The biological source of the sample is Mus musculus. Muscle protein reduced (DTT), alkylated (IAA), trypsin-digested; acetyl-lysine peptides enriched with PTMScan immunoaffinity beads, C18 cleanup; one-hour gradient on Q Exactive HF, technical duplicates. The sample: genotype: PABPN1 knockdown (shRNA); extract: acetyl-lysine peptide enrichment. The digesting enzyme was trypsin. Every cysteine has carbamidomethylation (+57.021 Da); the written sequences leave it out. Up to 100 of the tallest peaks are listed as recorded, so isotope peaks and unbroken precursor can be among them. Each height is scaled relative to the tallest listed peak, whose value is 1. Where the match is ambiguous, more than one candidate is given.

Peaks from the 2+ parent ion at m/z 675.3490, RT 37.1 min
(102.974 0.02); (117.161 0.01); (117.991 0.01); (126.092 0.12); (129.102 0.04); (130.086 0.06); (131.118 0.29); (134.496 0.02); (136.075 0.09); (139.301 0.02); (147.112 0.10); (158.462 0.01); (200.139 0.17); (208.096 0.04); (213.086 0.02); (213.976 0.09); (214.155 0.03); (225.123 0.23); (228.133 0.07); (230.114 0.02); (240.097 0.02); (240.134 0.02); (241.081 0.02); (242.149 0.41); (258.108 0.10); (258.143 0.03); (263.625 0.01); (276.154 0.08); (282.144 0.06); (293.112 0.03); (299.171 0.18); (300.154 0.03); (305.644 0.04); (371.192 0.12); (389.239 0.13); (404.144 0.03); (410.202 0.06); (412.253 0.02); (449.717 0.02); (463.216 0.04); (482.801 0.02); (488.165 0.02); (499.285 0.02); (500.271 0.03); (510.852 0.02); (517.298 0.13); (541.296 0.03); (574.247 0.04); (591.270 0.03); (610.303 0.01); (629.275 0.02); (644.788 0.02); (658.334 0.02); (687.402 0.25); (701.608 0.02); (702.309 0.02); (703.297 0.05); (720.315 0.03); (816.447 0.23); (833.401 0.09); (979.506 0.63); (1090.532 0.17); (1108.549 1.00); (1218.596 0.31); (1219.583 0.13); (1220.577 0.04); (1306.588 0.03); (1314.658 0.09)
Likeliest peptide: IQEYEK[Acetyl]QLEK
Match probability: 99%
Mass error: -3.0 ppm
Bonds covered: 8 of 9
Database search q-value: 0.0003
From protein: ATP synthase peripheral stalk subunit d, mitochondrial (Atp5pd, Q9DCX2)
Protein positions: 112-121
Organism: Mus musculus
Neutral mass: 1348.683 Da
Order not fixed by the main ion series: I1-Q2
What each peak is: y8 (1108.549); y7 (979.506); b2 (242.149); y9-H2O (1218.596); y5 (687.402); b2-NH3 (225.123); y6 (816.447); int(K[Acetyl]Q) (299.171); y8-H2O (1090.532); y4 (517.298); y3 (389.239); y9-NH3 (1219.583); immonium K(ac)-NH3 (126.092); b3 (371.192); int(QE) (258.108); y1 (147.112); immonium Y (136.075); b6 (833.401); y2 (276.154); int(EK[Acetyl]-H2O) (282.144); y1-NH3 (130.086); int(YEK[Acetyl]) (463.216); y9-NH3 isotope (1220.577); y1-H2O (129.102); int(EK[Acetyl]) (300.154); int(EK[Acetyl]QL) (541.296); a2 (214.155); y4-NH3 (500.271); y2-H2O (258.143); int(EY) (293.112); int(QE-H2O) (240.097); y4-H2O (499.285); int(K[Acetyl]QL) (412.253); int(QE-CO) (230.114)